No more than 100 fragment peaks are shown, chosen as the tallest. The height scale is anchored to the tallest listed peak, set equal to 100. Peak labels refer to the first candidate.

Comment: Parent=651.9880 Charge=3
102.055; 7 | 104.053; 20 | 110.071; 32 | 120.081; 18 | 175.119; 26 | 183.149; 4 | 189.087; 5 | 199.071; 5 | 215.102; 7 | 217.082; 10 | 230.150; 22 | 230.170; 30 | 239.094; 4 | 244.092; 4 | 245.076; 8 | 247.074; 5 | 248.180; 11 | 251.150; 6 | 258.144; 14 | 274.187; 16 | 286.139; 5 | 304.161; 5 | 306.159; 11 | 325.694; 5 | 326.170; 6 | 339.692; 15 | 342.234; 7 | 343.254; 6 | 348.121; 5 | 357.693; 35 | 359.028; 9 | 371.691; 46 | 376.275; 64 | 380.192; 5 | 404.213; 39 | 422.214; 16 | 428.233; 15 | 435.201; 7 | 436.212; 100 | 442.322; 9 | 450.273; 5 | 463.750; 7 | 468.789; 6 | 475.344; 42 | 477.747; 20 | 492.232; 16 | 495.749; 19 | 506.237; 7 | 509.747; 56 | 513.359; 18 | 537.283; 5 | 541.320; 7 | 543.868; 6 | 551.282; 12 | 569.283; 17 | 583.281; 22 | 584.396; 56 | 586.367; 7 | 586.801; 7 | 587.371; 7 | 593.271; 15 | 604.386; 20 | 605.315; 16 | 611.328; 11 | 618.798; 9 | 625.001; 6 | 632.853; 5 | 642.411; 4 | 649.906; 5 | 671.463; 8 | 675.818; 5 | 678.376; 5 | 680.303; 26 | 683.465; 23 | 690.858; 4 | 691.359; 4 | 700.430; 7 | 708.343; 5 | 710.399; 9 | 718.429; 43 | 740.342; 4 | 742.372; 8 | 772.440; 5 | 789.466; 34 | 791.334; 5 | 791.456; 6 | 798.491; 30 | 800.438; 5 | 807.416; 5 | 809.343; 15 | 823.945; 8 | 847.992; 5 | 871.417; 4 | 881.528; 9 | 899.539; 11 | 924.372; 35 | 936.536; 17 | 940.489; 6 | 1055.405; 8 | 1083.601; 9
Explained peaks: 584.396 (b(4)), 924.372 (y(8)), 230.170 (cleaved tag), 798.491 (b(6)), 175.119 (y(1)), 680.303 (y(6)), 683.465 (b(5)), 104.053 (immonium M), 513.359 (b(3)), 809.343 (y(7)), 593.271 (y(5)), 899.539 (b(7)), 442.322 (b(2)), 881.528 (b(7)-H2O), 1055.405 (y(9)), 506.237 (y(4)), 435.201 (y(3)), 102.055 (immonium E), 343.254 (b(1)), 348.121 (internal DTM), 304.161 (y(2)), 286.139 (internal AVD), 791.334 (y(7)-H2O)
Proposed sequence: [TMT6plex]-LVAAVDTMDESSAMER (0.99)
Modifications: a TMT 6/10/11-plex tag on the N-terminus
Calculated monoisotopic mass: 1952.9386 Da
Precursor neutral mass: 1952.942 Da

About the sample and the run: Origin (species): Oceanidesulfovibrio marinus. Sample details: run type: fraction series; strain: CS1; material: cells. For digestion, trypsin was used. The instrument in this experiment was Q Exactive Plus; ions were fragmented by HCD.